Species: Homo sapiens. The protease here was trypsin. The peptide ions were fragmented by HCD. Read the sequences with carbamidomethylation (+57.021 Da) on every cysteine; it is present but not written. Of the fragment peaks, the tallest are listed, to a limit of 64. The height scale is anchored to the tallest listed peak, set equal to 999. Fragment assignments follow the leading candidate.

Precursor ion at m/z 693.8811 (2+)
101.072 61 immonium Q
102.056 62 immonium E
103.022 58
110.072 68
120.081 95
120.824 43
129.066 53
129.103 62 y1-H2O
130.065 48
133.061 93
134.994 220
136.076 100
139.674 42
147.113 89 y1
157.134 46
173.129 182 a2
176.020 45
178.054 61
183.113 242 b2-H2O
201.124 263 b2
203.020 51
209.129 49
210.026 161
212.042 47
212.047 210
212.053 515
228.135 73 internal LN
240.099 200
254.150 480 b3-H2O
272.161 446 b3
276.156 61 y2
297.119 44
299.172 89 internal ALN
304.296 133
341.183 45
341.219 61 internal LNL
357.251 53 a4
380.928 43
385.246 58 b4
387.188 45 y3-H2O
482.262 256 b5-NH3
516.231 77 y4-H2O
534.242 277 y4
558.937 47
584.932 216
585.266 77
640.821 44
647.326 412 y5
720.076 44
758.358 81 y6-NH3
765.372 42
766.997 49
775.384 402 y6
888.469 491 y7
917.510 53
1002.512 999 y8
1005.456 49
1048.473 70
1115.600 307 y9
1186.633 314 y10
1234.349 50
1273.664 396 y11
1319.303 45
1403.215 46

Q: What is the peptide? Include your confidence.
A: ISALNLQIEEEK (0.99)

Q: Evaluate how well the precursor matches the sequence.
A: m/z calculated: 693.8774. Resulting error: +5.4 ppm.

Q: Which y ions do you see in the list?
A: y1, y2, y4, y5, y6, y7, y8, y9, y10 and y11.

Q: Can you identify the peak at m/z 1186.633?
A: The peak at m/z 1186.633 is the ion y10, which here means the last 10 residues (ALNLQIEEEK), charge 1+.